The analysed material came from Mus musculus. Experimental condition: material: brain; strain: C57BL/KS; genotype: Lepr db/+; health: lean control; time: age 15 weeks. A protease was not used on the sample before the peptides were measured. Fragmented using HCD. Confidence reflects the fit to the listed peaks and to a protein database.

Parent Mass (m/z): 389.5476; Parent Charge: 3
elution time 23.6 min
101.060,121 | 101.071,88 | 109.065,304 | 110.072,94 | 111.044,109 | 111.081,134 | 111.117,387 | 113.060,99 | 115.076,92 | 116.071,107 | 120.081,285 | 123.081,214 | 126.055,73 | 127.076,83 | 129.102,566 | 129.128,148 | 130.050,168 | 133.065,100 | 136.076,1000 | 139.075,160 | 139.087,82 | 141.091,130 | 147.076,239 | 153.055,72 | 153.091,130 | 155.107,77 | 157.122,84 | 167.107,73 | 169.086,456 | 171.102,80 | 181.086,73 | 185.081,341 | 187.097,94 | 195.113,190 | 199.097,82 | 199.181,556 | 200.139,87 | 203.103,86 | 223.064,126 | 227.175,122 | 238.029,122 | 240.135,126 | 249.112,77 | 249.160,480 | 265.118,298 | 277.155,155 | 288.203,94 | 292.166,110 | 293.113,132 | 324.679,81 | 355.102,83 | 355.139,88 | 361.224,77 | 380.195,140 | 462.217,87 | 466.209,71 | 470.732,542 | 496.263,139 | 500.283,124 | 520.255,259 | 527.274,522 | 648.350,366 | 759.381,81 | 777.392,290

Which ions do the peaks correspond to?
147.076 is y1; 195.113 is y4(2+); 520.255 is y5; 648.350 is y6; 324.679 is y6(2+); 777.392 is y7; 470.732 is y8(2+); 527.274 is y9(2+); 227.175 is b2; 130.050 is y1-NH3; 759.381 is y7-H2O; 380.195 is y7-H2O(2+); 462.217 is y8-NH3(2+); 199.181 is a2; 101.071 is imm Q; 136.076 is imm Y

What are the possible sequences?
LLYEKMKGGQ (0.99)

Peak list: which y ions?
y1, y4, y5, y6, y7, y8 and y9.

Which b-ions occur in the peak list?
b2.

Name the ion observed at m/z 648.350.
Peak m/z 648.350 -> y6: the last 6 residues (KMKGGQ), charge 1+.

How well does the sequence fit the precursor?
Calculated m/z: 389.5461; error: +3.8 ppm.